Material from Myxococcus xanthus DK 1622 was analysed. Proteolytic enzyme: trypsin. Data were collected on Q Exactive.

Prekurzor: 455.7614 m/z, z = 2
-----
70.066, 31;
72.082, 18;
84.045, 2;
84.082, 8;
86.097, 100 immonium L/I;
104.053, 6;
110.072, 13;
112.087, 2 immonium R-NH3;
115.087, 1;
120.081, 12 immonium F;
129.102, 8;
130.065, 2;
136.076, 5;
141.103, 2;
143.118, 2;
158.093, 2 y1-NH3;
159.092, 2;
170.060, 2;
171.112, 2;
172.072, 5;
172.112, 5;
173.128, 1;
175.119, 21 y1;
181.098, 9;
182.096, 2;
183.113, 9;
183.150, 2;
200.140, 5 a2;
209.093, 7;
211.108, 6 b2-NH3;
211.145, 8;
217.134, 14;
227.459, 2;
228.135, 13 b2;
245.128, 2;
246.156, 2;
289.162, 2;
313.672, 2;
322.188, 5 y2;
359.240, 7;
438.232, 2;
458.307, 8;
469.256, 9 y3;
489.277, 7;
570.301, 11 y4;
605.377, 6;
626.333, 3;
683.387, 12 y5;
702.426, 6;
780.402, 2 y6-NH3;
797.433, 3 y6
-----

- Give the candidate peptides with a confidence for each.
  #1 LNLTFFR [0.99]

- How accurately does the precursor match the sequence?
  The calculated value is m/z 455.7609, and the resulting error is +1.1 ppm.

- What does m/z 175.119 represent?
  Assignment for m/z 175.119: y1, i.e. the last residue (R), charge 1+.

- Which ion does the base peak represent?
  That peak, m/z 86.097, is immonium L/I: the immonium ion of leucine or isoleucine.

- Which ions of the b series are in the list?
  b2.